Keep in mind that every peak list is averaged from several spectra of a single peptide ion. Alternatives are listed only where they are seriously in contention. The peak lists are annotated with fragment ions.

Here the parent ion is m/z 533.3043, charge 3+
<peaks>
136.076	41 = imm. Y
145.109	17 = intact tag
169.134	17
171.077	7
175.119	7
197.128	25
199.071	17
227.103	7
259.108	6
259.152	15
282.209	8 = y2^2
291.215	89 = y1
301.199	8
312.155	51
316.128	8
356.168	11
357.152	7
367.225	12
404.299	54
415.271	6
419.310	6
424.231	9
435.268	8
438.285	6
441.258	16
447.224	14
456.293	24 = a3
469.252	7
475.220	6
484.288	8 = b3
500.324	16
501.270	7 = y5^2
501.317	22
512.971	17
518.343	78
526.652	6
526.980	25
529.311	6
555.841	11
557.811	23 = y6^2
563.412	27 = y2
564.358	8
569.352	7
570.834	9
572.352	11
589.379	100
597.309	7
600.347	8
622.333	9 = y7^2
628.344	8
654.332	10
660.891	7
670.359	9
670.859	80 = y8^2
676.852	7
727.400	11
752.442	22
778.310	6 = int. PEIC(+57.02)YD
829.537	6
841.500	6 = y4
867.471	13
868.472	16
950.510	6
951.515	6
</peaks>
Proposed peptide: (+144.10)-LPEIC(+57.02)YDK(+144.10)K(+144.10) (confident, 99%)
Mods: an iTRAQ 4-plex tag on the N-terminus, carbamidomethylation on C5, an iTRAQ 4-plex tag on K8 and an iTRAQ 4-plex tag on K9
Chemical formula: C64[13C]9H120N15[15N]3O19S
Calculated mass: 1596.8911 Da
Share of listed intensity explained: 31%
Backbone bonds with an ion: 7 of 8
Order not shown by the fragments: Y6-D7

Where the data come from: This sample is of Plasmodium falciparum origin. Peptide fragmentation: HCD.